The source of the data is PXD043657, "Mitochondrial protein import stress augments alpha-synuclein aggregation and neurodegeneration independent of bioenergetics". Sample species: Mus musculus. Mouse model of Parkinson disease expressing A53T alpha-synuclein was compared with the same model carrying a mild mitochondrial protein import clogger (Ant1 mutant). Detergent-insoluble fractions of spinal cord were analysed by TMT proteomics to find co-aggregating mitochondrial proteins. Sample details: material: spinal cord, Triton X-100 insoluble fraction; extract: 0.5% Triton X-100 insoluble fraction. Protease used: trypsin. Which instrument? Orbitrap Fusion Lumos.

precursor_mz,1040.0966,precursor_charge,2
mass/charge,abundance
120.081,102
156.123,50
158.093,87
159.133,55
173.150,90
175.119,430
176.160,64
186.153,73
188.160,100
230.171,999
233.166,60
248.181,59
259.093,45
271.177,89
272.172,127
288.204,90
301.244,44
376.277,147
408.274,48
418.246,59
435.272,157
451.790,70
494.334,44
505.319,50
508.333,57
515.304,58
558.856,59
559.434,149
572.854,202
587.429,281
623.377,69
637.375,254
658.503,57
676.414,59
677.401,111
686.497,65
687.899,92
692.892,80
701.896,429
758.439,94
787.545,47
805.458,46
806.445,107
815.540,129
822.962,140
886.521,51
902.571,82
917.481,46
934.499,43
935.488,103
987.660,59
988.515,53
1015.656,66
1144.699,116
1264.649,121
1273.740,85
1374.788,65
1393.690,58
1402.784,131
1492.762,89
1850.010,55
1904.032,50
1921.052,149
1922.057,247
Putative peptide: (+229.16)-K(+229.16)VESLEEEIQ(+0.98)FLR
Estimated confidence: 99%
PTMs: a TMT 6/10/11-plex tag on the N-terminus, a TMT 6/10/11-plex tag on K1 and deamidation on Q10; Calculated monoisotopic mass: 2078.1665 Da; Precursor error: +5.8 ppm; Bond coverage: 12 of 12; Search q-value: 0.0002; Source protein: Glial fibrillary acidic protein (Gfap, P03995); Organism: Mus musculus; Neutral mass: 2078.179 Da
Ion assignments: imm. F (120.081), y(1)-NH3 (158.093), y(1) (175.119), intact tag (230.171), internal-EE (259.093), y(2)-NH3 (271.177), y(2) (288.204), y(3)-NH3 (418.246), y(3) (435.272), a(1) (559.434), b(6)++ (572.854), b(1) (587.429), b(7)++ (637.375), a(2) (658.503), y(5) (677.401), b(2) (686.497), b(8)-H2O++ (692.892), b(8)++ (701.896), b(9)++ (758.439), a(3) (787.545), y(6) (806.445), b(3) (815.540), b(10)++ (822.962), b(4) (902.571), y(7)-H2O (917.481), y(7) (935.488), a(5) (987.660), b(5) (1015.656), b(6) (1144.699), y(10) (1264.649), b(7) (1273.740), a(8) (1374.788), y(11) (1393.690), b(8) (1402.784), y(12) (1492.762)